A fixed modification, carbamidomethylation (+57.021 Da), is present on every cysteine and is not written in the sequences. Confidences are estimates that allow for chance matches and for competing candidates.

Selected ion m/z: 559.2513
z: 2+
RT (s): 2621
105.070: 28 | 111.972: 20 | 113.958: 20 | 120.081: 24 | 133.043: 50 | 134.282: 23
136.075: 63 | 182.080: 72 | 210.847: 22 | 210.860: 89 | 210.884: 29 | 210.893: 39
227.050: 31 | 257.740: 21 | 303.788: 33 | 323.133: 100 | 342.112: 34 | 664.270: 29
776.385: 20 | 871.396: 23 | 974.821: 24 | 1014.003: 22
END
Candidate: EPNLPPAGCY
How sure: 0.70
Not ruled out: none
Fragment assignments: 133.043 immonium C(cam), 136.075 immonium Y, 182.080 y1, 323.133 b3-H2O, 342.112 y2, 664.270 y6, 776.385 b8

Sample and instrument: Material from Actinia fragacea was analysed. Proteins were digested with trypsin. Instrument used: Q Exactive HF. Fragmentation used: HCD.